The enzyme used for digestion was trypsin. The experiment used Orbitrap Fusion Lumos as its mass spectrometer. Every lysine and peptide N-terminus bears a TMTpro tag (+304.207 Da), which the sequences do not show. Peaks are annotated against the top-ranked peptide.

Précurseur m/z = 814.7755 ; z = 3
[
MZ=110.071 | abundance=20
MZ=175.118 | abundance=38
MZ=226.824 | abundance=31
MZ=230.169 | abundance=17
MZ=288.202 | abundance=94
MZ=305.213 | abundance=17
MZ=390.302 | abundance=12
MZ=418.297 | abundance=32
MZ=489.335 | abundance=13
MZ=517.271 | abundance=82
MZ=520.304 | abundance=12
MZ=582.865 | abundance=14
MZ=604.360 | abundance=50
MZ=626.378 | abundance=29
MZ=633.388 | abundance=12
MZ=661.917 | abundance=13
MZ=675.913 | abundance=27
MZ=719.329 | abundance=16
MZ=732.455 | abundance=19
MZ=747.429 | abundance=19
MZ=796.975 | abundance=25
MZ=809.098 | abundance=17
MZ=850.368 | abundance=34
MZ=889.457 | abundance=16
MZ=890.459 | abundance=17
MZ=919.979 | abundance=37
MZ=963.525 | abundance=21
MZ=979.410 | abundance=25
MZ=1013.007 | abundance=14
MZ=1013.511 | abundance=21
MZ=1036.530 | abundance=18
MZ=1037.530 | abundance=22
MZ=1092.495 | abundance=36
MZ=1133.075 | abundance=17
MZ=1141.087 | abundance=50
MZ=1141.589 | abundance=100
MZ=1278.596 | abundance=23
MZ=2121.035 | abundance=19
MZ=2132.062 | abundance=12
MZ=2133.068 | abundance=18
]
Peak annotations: y1 at 175.118 | tag ion at 305.213 | a1 at 390.302 | b1 at 418.297 | b2 at 489.335 | y4 at 517.271 | b5++ at 582.865 | b3 at 604.360 | b6++ at 626.378 | b7++ at 675.913 | y6 at 719.329 | b8++ at 732.455 | internal ADKQ at 747.429 | b9++ at 796.975 | precursor-NH3+++ at 809.098 | y7 at 850.368 | y13++ at 919.979 | b12++ at 963.525 | y8 at 979.410 | y15++ at 1013.007 | y15++ M+1 at 1013.511 | y9 at 1092.495 | y11 at 1278.596
ID: LADKQSVLEMSDVNER
Certainty: 0.99
Modifications: only the fixed ones
Calculated mass: 2441.3081 Da
Matched intensity: 56%
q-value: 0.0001
Measured neutral mass: 2441.305 Da
Residues whose order the peaks leave open: K4-Q5, S11-D12, V13-E15